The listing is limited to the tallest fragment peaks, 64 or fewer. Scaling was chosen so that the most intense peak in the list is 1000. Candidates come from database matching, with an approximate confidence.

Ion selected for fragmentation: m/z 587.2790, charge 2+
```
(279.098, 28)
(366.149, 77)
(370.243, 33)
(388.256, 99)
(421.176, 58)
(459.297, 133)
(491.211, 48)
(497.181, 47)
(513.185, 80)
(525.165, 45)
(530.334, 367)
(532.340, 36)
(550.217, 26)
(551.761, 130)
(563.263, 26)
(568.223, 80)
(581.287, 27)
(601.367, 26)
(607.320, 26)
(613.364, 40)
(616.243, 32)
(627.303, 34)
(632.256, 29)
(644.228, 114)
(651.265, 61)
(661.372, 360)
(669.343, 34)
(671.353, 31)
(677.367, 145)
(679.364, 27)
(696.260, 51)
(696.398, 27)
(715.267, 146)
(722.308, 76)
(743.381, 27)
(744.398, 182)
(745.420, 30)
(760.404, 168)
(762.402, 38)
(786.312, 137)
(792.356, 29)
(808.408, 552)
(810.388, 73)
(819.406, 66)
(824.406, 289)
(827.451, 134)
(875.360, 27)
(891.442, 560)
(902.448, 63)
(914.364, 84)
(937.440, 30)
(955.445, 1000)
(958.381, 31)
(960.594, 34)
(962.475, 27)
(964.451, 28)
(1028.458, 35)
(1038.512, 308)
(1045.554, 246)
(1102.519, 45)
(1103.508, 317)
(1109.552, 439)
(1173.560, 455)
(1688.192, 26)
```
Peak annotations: b(3) (366.149) | y(3) (388.256) | y(4) (459.297) | b(4) (513.185) | y(5) (530.334) | y(9)^2 (551.761) | b(5) (644.228) | b(6)-CH4SO (651.265) | y(6) (661.372) | b(6) (715.267) | b(7)-CH4SO (722.308) | b(7) (786.312) | y(7) (808.408) | y(8)-CH4SO (891.442) | b(8) (914.364) | y(8) (955.445) | y(9)-CH4SO (1038.512) | y(9) (1102.519) | prec (1173.560)
Call: AFM[+15.9949]M[+15.9949]MAAQIK
Match confidence: 95%
Molecular formula: C50H84N12O14S3
Bond coverage: 8 of 9
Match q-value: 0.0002
Observed mass: 1172.543 Da

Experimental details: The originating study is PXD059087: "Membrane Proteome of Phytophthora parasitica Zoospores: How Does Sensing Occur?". The sample originates from Phytophthora nicotianae. Sample details: material: zoospore flagella membrane fraction; time: zoospore stage; medium: V8 liquid medium, then 2% water agar for 7 days, zoospores released in water; extract: membrane-enriched (Mem-PER), SDS-PAGE gel band in-gel tryptic digest. Digest: trypsin. MS used: timsTOF Pro.